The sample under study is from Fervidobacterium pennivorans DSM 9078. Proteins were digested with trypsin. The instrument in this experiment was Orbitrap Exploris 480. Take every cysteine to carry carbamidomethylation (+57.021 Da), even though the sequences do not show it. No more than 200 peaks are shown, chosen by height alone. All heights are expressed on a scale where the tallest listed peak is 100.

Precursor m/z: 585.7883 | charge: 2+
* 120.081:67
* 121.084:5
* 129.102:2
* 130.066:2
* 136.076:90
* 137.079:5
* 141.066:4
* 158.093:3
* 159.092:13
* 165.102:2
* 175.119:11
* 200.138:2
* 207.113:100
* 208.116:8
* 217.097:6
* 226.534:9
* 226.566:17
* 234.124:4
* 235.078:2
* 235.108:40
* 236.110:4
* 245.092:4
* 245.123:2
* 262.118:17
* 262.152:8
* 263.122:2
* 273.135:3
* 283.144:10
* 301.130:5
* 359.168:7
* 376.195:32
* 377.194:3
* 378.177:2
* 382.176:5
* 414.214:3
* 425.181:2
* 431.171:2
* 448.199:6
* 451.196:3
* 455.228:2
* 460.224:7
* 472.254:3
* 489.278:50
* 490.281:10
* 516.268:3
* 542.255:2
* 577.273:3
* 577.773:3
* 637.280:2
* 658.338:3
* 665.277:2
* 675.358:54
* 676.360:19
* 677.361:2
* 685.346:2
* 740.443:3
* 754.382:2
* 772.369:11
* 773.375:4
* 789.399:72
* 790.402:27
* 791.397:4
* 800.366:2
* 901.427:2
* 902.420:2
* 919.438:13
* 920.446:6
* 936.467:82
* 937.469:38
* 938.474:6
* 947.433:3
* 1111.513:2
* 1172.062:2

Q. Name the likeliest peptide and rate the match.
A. AYFNWINSR
Est. probability: 99%
Competing matches: none

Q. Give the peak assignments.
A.
m/z 175.119: y1+
m/z 262.152: y2+
m/z 376.195: y3+
m/z 489.278: y4+
m/z 675.358: y5+
m/z 789.399: y6+
m/z 936.467: y7+
m/z 235.108: b2+
m/z 382.176: b3+
m/z 158.093: y1-NH3+
m/z 245.123: y2-NH3+
m/z 359.168: y3-NH3+
m/z 472.254: y4-NH3+
m/z 772.369: y6-NH3+
m/z 919.438: y7-NH3+
m/z 460.224: y7-NH3++
m/z 217.097: b2-H2O+
m/z 665.277: b5-NH3+
m/z 207.113: a2+
m/z 577.273: parent-NH3++
m/z 234.124: int FN-CO
m/z 262.118: int FN
m/z 273.135: int NW-CO
m/z 301.130: int NW
m/z 414.214: int NWI
m/z 425.181: int YFN
m/z 448.199: int FNW
m/z 120.081: immonium F
m/z 136.076: immonium Y
m/z 159.092: immonium W
m/z 121.084: immonium F iso1
m/z 137.079: immonium Y iso1
m/z 208.116: a2+ iso1
m/z 236.110: b2+ iso1
m/z 263.122: int FN iso1
m/z 377.194: y3+ iso1
m/z 490.281: y4+ iso1
m/z 577.773: parent-NH3++ iso1
m/z 676.360: y5+ iso1
m/z 677.361: y5+ iso2
m/z 773.375: y6-NH3+ iso1
m/z 790.402: y6+ iso1
m/z 920.446: y7-NH3+ iso1
m/z 937.469: y7+ iso1
m/z 938.474: y7+ iso2

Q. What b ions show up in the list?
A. b2 and b3.

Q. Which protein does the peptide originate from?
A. Amino acid/amide ABC transporter substrate-binding protein, HAAT family (Ferpe_0633, H9UB69), residues 53 to 61.